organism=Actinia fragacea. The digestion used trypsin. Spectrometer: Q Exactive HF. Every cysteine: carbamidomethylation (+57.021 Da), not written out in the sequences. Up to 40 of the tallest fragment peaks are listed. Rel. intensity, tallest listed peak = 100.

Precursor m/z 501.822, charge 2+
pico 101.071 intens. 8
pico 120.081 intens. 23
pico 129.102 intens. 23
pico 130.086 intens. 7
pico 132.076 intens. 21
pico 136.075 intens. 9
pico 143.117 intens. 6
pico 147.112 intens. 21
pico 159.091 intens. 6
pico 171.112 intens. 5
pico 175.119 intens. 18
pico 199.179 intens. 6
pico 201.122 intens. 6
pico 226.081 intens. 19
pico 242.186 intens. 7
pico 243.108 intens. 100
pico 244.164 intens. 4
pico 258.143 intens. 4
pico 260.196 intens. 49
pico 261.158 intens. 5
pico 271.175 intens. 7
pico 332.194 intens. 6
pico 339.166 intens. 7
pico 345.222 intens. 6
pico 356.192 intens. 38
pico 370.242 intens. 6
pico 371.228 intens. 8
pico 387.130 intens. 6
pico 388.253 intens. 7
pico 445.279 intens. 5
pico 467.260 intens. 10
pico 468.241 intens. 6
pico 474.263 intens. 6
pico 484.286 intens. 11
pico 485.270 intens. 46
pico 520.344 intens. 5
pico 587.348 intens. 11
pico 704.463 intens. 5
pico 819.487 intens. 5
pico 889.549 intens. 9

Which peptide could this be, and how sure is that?
LGQALFLIK, 99%

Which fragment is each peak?
101.071 is Imm-Q, 120.081 is Imm-F, 129.102 is y1-18, 130.086 is y1-17, 143.117 is a2, 147.112 is y1, 171.112 is b2, 242.186 is y2-18, 260.196 is y2, 271.175 is a3, 332.194 is int. ALF, 445.279 is y8(2+), 520.344 is y4, 704.463 is y6, 889.549 is y8

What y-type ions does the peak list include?
y1, y2, y4, y6 and y8.

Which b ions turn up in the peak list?
b2.

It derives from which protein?
von Willebrand factor A domain-containing protein 7-like isoform X1 (LOC116303304, A0A6P8IPA6, Actinia tenebrosa), residues 207 to 215.

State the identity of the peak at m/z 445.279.
That's y8(2+) at m/z 445.279, in other words the last 8 residues (GQALFLIK), charge 2+.